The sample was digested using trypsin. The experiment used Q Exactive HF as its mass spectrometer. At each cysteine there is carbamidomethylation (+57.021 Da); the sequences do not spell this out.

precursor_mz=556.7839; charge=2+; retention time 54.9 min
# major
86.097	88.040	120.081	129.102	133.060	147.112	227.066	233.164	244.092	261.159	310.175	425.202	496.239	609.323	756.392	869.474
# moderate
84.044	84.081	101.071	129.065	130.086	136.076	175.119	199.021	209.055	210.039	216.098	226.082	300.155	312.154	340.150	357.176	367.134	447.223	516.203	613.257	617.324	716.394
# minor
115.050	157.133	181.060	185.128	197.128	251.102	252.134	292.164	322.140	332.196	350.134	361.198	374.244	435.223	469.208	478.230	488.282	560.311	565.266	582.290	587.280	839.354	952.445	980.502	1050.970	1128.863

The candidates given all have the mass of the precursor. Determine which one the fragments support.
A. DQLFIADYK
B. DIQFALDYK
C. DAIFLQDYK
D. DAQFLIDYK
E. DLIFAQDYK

A
Matches among the b and y ions: 10 for A, 6 for B, 6 for C, 3 for D and 4 for E.

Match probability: 0.99
Interpreted peaks:
- y1, 147.112
- y2, 310.175
- y3, 425.202
- y4, 496.239
- y5, 609.323
- y6, 756.392
- y7, 869.474
- b2, 244.092
- b3, 357.176
- b5, 617.324
- y1-H2O, 129.102
- y1-NH3, 130.086
- y2-H2O, 292.164
- y4-H2O, 478.230
- y8-NH3, 980.502
- b2-H2O, 226.082
- b2-NH3, 227.066
- b3-NH3, 340.150
- a1, 88.040
- a2, 216.098
- int IA-CO, 157.133
- int IA, 185.128
- int LF-CO, 233.164
- int LF, 261.159
- int IAD, 300.155
- int FIA, 332.196
- int ADY, 350.134
- int LFI, 374.244
- int FIAD, 447.223
- imm Q-NH3, 84.044
- imm K-NH3, 84.081
- imm L/I, 86.097
- imm Q, 101.071
- imm F, 120.081
- imm Y, 136.076
Probably mixed in: RDEDPPELVEEAIR, charge 3, m/z 556.61; its peaks: y1 175.119, y4 488.282, b4 516.203, b5 613.257, y6 716.394, b7 839.354